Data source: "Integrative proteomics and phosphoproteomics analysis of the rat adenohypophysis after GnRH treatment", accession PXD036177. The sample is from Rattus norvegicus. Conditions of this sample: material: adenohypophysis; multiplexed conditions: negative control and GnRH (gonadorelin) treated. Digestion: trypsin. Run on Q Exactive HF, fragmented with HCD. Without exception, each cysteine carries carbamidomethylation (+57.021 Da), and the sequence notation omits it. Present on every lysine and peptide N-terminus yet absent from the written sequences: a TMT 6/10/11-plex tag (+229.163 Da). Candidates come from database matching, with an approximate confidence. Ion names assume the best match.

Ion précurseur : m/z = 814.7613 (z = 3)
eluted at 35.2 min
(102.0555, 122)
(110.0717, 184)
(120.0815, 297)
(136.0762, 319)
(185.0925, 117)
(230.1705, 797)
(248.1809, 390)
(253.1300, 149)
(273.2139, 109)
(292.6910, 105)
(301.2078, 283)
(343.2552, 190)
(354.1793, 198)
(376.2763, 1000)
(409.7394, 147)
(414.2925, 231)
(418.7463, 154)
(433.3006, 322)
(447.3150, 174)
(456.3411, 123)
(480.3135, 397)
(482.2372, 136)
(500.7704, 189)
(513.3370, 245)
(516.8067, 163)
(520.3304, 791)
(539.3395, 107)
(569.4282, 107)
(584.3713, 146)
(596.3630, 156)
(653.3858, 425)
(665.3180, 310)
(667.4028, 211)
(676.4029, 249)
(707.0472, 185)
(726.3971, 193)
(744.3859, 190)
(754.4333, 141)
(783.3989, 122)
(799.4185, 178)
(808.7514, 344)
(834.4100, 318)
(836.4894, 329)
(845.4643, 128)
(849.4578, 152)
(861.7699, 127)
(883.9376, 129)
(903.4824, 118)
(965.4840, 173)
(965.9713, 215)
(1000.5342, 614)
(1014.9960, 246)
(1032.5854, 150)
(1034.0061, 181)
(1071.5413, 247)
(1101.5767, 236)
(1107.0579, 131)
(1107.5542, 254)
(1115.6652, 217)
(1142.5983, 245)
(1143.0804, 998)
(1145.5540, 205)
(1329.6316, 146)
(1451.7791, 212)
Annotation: 102.0555 [Imm-E], 110.0717 [Imm-H], 136.0762 [Imm-Y], 230.1705 [intact tag], 273.2139 [a1], 301.2078 [b1], 376.2763 [y1], 414.2925 [b2], 513.3370 [y2], 676.4029 [y3], 799.4185 [y12^2+], 808.7514 [precursor-H2O^3+], 845.4643 [b7], 1014.9960 [y17^2+], 1034.0061 [b18^2+], 1071.5413 [y18^2+], 1101.5767 [b10]
ID: AIGSASEGAQSSLQEVYHK with a sodium ion in place of a proton (+21.982 Da); the site is not settled (0.40)
Neutral mass: 2441.262 Da